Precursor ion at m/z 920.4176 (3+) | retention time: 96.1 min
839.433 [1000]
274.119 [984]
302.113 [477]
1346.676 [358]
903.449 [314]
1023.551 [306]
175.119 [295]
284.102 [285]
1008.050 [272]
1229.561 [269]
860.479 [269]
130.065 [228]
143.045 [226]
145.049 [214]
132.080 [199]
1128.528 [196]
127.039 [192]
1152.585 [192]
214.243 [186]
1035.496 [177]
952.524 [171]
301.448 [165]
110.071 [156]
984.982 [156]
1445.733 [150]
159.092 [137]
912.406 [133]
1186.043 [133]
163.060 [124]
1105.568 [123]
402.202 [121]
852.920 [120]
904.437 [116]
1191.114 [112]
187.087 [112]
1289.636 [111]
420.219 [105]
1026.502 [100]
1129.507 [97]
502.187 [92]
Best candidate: DWSDGETYTC[Carbamidomethyl]VVGHEALPHTVTER (prob. 99%)
Formula: C118H175N33O42S
Monoisotopic mass: 2758.2293 Da
Explained intensity: 67%
Cleavages seen: 15 of 23
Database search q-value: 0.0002
Precursor neutral mass: 2758.231 Da
Peaks accounted for: 110.071 -> H immonium | 159.092 -> W immonium | 175.119 -> y1 | 274.119 -> a2 | 284.102 -> b2-H2O | 302.113 -> b2 | 420.219 -> y7++ | 839.433 -> y7 | 852.920 -> y15++ | 903.449 -> y16++ | 952.524 -> y8 | 984.982 -> y17++ | 1023.551 -> y9 | 1026.502 -> y18-H2O++ | 1035.496 -> y18++ | 1128.528 -> y20++ | 1152.585 -> y10 | 1186.043 -> y21++ | 1229.561 -> y22++ | 1289.636 -> y11 | 1346.676 -> y12 | 1445.733 -> y13

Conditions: Sample organism: Sus scrofa domesticus. Proteins were cut into peptides with trypsin. Fragmentation was carried out by HCD, with Q Exactive HF as the instrument.